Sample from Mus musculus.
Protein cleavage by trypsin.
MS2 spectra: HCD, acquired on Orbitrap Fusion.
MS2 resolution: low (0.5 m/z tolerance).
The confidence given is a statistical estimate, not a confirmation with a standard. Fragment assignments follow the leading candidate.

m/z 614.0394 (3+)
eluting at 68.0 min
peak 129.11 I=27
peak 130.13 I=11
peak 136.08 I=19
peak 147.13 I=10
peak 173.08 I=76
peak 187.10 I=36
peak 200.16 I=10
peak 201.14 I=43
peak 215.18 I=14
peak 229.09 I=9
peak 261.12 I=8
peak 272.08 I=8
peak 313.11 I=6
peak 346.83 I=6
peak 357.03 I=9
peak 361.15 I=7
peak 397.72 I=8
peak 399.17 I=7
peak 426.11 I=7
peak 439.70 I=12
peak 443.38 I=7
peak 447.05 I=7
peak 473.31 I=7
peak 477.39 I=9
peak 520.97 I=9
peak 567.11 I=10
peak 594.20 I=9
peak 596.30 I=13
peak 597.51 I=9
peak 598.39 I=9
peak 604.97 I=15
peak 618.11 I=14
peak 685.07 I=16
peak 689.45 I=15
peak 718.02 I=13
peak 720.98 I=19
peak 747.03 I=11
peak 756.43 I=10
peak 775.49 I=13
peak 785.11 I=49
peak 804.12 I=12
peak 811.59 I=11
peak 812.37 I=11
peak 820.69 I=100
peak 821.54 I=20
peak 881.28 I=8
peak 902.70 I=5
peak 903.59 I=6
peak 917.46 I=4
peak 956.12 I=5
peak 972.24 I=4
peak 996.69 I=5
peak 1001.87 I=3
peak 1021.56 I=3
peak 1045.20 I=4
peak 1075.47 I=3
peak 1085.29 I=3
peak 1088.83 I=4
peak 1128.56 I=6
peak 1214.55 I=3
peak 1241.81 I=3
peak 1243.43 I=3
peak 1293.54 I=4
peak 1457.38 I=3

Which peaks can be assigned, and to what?
147.13 y1, 361.15 y3, 902.70 y8, 1128.56 y10, 1241.81 y11, 720.98 y13 2+, 785.11 y15 2+, 820.69 y16 2+, 201.14 b2, 272.08 b3, 129.11 y1-H2O, 811.59 y16-H2O 2+, 173.08 a2, 756.43 y14 2+ or y7-H2O

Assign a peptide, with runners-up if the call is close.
{"SLAGAAQILLKGAERLTK": "secure, 99%"}

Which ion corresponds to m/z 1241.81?
Assignment for m/z 1241.81: y11, i.e. the last 11 residues (ILLKGAERLTK), charge 1+.

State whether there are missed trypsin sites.
Cleavage did not occur after K11 and R15; the total is 2.

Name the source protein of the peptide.
Mediator of RNA polymerase II transcription subunit 17 (Med17, Q8VCD5), residues 150 to 167.